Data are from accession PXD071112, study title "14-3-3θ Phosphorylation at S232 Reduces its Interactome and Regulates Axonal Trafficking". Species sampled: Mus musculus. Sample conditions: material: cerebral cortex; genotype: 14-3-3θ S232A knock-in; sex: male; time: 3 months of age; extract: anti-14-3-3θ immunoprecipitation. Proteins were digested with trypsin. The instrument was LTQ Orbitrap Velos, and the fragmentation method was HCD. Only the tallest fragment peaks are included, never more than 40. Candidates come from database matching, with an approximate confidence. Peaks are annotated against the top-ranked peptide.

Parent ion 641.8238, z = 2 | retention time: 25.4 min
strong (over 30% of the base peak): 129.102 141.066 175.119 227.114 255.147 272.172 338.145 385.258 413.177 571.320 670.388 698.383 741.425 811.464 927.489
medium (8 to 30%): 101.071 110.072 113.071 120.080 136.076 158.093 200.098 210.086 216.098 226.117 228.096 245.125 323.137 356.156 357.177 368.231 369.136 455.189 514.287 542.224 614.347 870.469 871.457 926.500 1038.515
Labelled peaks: 175.12 y1 +R, 272.17 y2 +P, 385.26 y3 +L, 571.32 y5 +GE, 670.39 y6 +V, 741.43 y7 +A, 870.47 y8 +E, 927.49 y9 +G, 141.07 b2 +(+26.02)-GG, 228.10 b3 +S, 356.16 b4 +Q, 413.18 b5 +G, 542.22 b6 +E, 158.09 y1-NH3, 255.15 y2-NH3, 368.23 y3-NH3, 1038.52 y10-NH3, 210.09 b3-H2O, 338.15 b4-H2O, 113.07 a2, 216.10 internal-SQ, 357.18 internal-GEAV, 101.07 Q immonium
Proposed peptide: (+26.02)-GGSQGEAVGELPR
Certainty: fairly high
Next best: nothing close
Theoretical neutral mass: 1281.6313 Da
Error: +1.3 ppm
Matched intensity: 69%
Cleavages seen: 10 of 12
Taxon: Mus musculus
Residues the ladder does not order: G1-G2, G9-E10